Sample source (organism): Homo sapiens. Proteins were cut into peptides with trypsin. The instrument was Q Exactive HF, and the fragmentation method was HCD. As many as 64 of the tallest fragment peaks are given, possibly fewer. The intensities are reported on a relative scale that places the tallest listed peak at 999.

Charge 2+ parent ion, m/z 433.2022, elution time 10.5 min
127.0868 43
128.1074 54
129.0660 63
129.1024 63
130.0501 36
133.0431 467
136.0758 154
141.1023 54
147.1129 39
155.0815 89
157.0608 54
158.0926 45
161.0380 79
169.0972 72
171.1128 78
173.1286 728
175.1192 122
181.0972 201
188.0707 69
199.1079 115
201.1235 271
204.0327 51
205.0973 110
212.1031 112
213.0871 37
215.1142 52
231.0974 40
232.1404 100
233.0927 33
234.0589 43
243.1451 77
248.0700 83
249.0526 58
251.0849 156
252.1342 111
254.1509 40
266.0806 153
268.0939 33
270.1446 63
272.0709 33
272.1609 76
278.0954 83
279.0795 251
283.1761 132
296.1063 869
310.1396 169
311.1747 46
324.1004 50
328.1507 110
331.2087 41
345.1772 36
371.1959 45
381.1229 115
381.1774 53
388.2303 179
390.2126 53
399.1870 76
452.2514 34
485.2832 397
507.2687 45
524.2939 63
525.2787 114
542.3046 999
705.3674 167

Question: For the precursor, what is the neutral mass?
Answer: Neutral mass = 2 × (m/z − 1.00728) = 864.390 Da.

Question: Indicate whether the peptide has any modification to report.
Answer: Yes. What should be reported: carbamidomethylation on C1.

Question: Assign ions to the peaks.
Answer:
y1 +R 175.1192
y2 +G 232.1404
y3 +V 331.2087
y4 +G 388.2303
y5 +P 485.2832
y5²⁺ 243.1451
y6 +G 542.3046
y7 +Y 705.3674
b2 +C[+57.0215]Y 324.1004
b3 +G 381.1229
y1-NH3 158.0926
y2-NH3 215.1142
y6-NH3 525.2787
a1 133.0431
a2 296.1063
int. GP-CO 127.0868
int. GP 155.0815
int. GPG 212.1031
int. PGV 254.1509
Imm-Y 136.0758

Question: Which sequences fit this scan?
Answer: C[+57.0215]YGPGVGR (99%)

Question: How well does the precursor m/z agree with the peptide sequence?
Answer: Since the calculated m/z is 433.2029, the error works out to -1.6 ppm.

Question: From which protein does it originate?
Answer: CD5 antigen-like (CD5L, O43866), residues 300 to 307.

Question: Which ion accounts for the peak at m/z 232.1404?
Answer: Identity of m/z 232.1404: y2 - the last 2 residues (GR), charge 1+.

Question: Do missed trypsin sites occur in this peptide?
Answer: None present.